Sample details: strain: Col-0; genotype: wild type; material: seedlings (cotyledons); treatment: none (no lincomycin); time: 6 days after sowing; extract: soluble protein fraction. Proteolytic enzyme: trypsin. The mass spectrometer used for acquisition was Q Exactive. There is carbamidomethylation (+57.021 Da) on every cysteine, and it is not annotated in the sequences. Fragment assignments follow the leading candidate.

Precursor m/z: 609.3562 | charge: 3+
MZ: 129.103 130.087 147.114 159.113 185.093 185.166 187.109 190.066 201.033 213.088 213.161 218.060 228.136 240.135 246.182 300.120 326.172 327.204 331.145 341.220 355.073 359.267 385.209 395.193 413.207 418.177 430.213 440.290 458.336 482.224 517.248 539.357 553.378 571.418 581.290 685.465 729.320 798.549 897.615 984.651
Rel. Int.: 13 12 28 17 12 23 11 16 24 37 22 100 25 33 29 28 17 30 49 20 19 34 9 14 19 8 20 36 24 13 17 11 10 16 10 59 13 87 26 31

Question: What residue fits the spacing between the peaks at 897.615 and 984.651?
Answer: Gap of 87.036 observed, consistent with residue mass 87.032 for serine (S).

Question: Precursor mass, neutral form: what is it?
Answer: A neutral mass of 1825.047 Da follows from (m/z − 1.00728) × 3.

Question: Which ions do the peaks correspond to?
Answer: 129.103 is y(1)-H2O+ | 130.087 is y(1)-NH3+ | 147.114 is y(1)+ | 159.113 is int. VS-CO | 185.093 is int. SP | 185.166 is int. IV-CO | 187.109 is int. VS | 190.066 is a(2)+ | 213.088 is int. PD | 213.161 is int. IV | 218.060 is b(2)+ | 228.136 is int. LN | 246.182 is y(2)+ | 300.120 is int. SPD | 326.172 is int. PDL | 327.204 is int. VLN | 331.145 is b(3)+ | 341.220 is int. LNL | 359.267 is y(3)+ | 413.207 is int. SPDL | 430.213 is b(4)+ | 440.290 is int. VLNL | 458.336 is y(4)+ | 517.248 is b(5)+ | 571.418 is y(5)+ | 685.465 is y(6)+ | 729.320 is b(7)+ | 798.549 is y(7)+ | 897.615 is y(8)+ | 984.651 is y(9)+

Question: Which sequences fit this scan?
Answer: GCIVSPDLSVLNLVIVK
ID confidence: high, 99%
Also possible: none in contention

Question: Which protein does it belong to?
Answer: Small ribosomal subunit protein eS6z (RPS6A, O48549), residues 101 to 117; the same sequence is also encoded elsewhere (other genes: 4).

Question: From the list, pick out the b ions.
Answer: b2, b3, b4, b5 and b7.